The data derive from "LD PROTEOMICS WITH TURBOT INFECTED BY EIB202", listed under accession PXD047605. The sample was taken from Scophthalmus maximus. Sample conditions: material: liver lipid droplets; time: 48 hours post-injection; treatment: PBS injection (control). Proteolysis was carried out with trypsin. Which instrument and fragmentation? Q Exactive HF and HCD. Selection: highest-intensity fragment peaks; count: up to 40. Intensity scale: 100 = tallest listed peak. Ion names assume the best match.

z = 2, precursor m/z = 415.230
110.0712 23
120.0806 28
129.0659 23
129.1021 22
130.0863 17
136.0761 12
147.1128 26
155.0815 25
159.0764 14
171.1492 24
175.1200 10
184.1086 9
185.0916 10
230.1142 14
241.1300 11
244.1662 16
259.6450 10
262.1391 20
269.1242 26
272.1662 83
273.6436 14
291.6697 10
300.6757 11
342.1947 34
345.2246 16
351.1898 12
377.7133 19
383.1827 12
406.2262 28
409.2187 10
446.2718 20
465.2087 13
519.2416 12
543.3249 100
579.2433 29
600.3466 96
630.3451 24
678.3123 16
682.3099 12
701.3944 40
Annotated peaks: 175.1200: y1 +R, 345.2246: y3 +GL, 446.2718: y4 +T, 543.3249: y5 +P, 272.1662: y5^2+, 600.3466: y6 +G, 300.6757: y6^2+, 701.3944: y7 +T, 129.0659: b2 +GA, 230.1142: b3 +T, 291.6697: y6-H2O^2+, 342.1947: y7-H2O^2+, 377.7133: y8-H2O^2+, 269.1242: b4-H2O, 406.2262: precursor-H2O^2+, 155.0815: internal GP, 159.0764: internal TG
Best hit: GATGPTGLR
How sure: almost certain, 99%
Modified residues: none; Formula: C34H60N12O12; Matched intensity: 60%; Bond coverage: 6 of 8